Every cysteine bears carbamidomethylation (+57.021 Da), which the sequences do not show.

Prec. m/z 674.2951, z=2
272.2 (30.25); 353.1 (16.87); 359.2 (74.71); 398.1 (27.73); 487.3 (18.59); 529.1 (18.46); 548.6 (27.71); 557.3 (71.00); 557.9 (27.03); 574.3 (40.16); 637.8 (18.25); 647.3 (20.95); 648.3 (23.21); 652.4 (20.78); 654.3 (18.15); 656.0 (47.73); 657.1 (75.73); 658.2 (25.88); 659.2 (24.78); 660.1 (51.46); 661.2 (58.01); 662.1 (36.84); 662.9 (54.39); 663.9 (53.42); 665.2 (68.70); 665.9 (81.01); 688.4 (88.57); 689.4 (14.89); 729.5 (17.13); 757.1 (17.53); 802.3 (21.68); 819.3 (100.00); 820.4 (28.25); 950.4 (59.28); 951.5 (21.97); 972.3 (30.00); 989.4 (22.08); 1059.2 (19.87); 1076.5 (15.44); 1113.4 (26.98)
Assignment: YAYMMNSQSPR - high
Chemical formula: C57H86N16O18S2; Precursor mass error: +0.7 ppm; Bonds covered: 8 of 10; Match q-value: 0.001; Precursor neutral mass: 1346.576 Da; Order not shown by the fragments: Y1-A2, P10-R11
Peak assignments: y2 272.2 | y3 359.2 | b3 398.1 | y4 487.3 | b4 529.1 | y9 2+ 557.3 | y5 574.3 | b5 660.1 | precursor-H2O 2+ 665.2 | y6 688.4 | y6 13C 689.4 | y7-NH3 802.3 | y7 819.3 | y7 13C 820.4 | y8 950.4 | y8 13C 951.5 | b8 989.4 | b9-NH3 1059.2 | b9 1076.5 | y9 1113.4

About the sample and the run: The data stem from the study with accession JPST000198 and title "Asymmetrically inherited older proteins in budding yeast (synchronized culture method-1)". The sample was prepared from Saccharomyces cerevisiae. Sample conditions: material: daughter cells; treatment: alpha-factor synchronization; time: one cell cycle after G1 release; fraction: fraction 21. Enzyme used for proteolysis: trypsin. The instrument in this experiment was LTQ Orbitrap. The fragment scans are low resolution (about ±0.5 m/z).